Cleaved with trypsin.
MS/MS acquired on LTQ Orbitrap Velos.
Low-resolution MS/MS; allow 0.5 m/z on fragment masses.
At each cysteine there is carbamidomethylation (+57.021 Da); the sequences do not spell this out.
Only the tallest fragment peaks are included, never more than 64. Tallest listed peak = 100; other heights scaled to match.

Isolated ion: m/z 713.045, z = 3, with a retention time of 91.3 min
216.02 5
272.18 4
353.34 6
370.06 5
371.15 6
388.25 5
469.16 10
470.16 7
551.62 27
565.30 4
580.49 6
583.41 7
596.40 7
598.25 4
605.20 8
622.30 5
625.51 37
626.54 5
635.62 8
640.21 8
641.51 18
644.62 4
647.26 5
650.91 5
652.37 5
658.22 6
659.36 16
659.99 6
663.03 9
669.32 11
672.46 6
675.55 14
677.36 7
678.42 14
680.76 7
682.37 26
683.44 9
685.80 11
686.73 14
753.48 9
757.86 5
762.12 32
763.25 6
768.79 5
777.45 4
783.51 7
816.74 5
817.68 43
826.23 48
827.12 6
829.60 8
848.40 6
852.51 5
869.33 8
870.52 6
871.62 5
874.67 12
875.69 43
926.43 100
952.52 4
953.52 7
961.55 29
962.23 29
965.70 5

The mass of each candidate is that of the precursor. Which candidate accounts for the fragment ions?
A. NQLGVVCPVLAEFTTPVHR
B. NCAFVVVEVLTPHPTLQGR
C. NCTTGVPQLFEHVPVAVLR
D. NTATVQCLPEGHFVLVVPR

NTATVQCLPEGHFVLVVPR, choice D. For the b and y ions, the match counts are 2 for A, 1 for B, 4 for C and 15 for D.

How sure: confident
Fragment assignments: 216.02: b2+, 272.18: y2+, 388.25: b4+, 469.16: b5-H2O+, 583.41: y5+, 598.25: b6-NH3+, 625.51: y11++, 641.51: y17+++, 682.37: y6+, 683.44: y6+ M+1, 762.12: y13++, 826.23: y14++, 829.60: y7+, 875.69: y15++, 926.43: y16++, 961.55: y17++